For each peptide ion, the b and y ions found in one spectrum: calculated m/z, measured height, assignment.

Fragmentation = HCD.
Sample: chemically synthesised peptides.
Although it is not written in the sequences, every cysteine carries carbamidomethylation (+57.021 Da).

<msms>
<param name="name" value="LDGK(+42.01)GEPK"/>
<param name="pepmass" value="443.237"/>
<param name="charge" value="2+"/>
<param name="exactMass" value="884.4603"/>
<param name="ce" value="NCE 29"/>
<mz>147.113 229.118 244.166 286.140 329.182 373.208 386.695 430.230 456.245 600.335 657.357 772.384</mz>
<intensity>90 270 719 30 50 10 10 280 20 70 799 999</intensity>
<ion>"y1" "b2" "y2" "b3" "y6^2" "y3" "y7^2" "y4" "b4" "y5" "y6" "y7"</ion>
</msms>

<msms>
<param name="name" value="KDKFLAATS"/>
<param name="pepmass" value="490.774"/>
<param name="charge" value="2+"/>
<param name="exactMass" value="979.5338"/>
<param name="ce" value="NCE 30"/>
<mz>106.050 207.098 244.129 278.135 352.211 372.224 387.729 438.253 519.293 609.324 632.377 703.414 737.419 774.451 852.446 875.499</mz>
<intensity>340 999 150 70 90 110 150 310 80 40 270 450 60 699 90 170</intensity>
<ion>"y1" "y2" "b2" "y3" "b6^2" "b3" "b7^2" "b8^2" "b4" "y6" "b5" "b6" "y7" "b7" "y8" "b8"</ion>
</msms>

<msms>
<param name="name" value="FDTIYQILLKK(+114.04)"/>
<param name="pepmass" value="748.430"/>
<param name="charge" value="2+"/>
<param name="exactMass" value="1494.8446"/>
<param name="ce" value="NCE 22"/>
<mz>261.156 263.103 364.150 389.251 477.234 502.335 510.316 566.858 615.419 617.382 640.298 674.895 728.503 768.356 856.561 881.440 994.524 1019.625 1107.609 1132.709 1233.757 1235.703</mz>
<intensity>480 120 310 579 250 430 40 20 539 350 190 60 470 170 500 330 310 999 370 130 80 90</intensity>
<ion>"y1" "b2" "b3" "y2" "b4" "y3" "y7^2" "y8^2" "y4" "y9^2" "b5" "y10^2" "y5" "b6" "y6" "b7" "b8" "y7" "b9" "y8" "y9" "b10"</ion>
</msms>

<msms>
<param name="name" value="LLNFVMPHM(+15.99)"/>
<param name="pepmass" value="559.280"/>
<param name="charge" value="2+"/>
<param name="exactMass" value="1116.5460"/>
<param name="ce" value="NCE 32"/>
<mz>166.053 227.175 303.112 341.218 400.165 531.205 630.274 777.342 891.385</mz>
<intensity>370 310 410 350 999 280 220 200 290</intensity>
<ion>"y1" "b2" "y2" "b3" "y3" "y4" "y5" "y6" "y7"</ion>
</msms>

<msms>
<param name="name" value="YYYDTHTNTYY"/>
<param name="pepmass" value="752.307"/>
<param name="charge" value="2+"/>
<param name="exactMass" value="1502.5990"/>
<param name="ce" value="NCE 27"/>
<mz>182.081 327.134 345.145 446.192 490.197 529.714 560.235 580.238 589.243 605.224 661.283 661.770 706.272 798.342 843.331 899.389 944.378 1014.416 1058.421 1159.469 1177.480 1322.532 1340.543</mz>
<intensity>639 829 539 40 80 60 10 290 30 30 30 60 10 90 90 160 100 250 170 999 919 210 160</intensity>
<ion>"y1" "b2" "y2" "y3" "b3" "b8^2" "y4" "b9^2" "y9^2" "b4" "y5" "b10^2" "b5" "y6" "b6" "y7" "b7" "y8" "b8" "b9" "y9" "b10" "y10"</ion>
</msms>

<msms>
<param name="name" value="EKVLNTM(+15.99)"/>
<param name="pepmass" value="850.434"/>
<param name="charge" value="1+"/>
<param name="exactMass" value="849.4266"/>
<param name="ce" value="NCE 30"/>
<mz>166.053 258.145 267.101 357.213 381.144 470.297 494.228 584.340</mz>
<intensity>270 509 949 999 559 559 639 579</intensity>
<ion>"y1" "b2" "y2" "b3" "y3" "b4" "y4" "b5"</ion>
</msms>

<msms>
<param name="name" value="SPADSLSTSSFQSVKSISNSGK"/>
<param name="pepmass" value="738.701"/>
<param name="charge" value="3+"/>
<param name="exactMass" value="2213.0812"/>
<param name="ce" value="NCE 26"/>
<mz>147.113 185.092 204.134 256.129 371.156 458.188 492.241 567.809 571.272 641.344 658.304 684.859 692.357 728.376 778.899 820.452 822.415 878.957 919.521 922.473 979.987 1006.553 1015.505 1134.611</mz>
<intensity>29 235 29 206 294 118 59 29 147 29 59 59 147 206 235 118 999 323 29 529 529 59 529 29</intensity>
<ion>"y1" "b2" "y2" "b3" "b4" "b5" "y5" "y11^2" "b6" "y12^2" "b7" "y13^2" "y7" "y14^2" "y15^2" "y8" "y16^2" "y17^2" "y9" "y18^2" "y19^2" "y10" "y20^2" "y11"</ion>
</msms>

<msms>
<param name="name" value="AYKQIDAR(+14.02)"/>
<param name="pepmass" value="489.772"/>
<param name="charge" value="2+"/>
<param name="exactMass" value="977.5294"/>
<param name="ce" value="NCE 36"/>
<mz>189.135 235.108 260.172 372.722 375.199 454.253 488.283 491.261 616.341 744.436</mz>
<intensity>340 30 649 200 240 20 509 70 999 490</intensity>
<ion>"y1" "b2" "y2" "y6^2" "y3" "y7^2" "y4" "b4" "y5" "y6"</ion>
</msms>

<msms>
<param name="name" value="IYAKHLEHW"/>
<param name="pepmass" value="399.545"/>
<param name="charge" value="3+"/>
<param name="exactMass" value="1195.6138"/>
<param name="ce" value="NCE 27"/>
<mz>205.097 277.155 342.156 361.174 425.222 460.741 471.199 496.769 542.272 584.283 613.346 721.342 849.437 920.474</mz>
<intensity>140 40 140 120 110 370 60 30 999 110 40 310 70 20</intensity>
<ion>"y1" "b2" "y2" "y5^2" "y6^2" "y7^2" "y3" "b8^2" "y8^2" "y4" "b5" "y5" "y6" "y7"</ion>
</msms>

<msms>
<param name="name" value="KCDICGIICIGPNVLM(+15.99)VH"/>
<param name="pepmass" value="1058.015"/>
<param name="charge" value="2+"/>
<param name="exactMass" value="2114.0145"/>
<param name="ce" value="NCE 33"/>
<mz>156.077 255.145 289.133 402.181 404.160 515.265 517.244 560.751 614.333 677.275 728.376 734.296 751.352 800.886 825.429 847.380 857.428 882.450 960.464 995.534 1120.495 1155.565 1233.579 1268.649 1290.600 1438.755 1598.785</mz>
<intensity>999 370 150 290 220 210 230 20 70 130 40 150 50 190 150 460 20 410 340 70 140 180 230 140 90 30 20</intensity>
<ion>"y1" "y2" "b2" "y3" "b3" "y4" "b4" "b9^2" "y5" "b5" "y6" "b6" "b13^2" "b14^2" "y7" "b7" "b15^2" "y8" "b8" "y9" "b9" "y10" "b10" "y11" "b11" "y13" "y14"</ion>
</msms>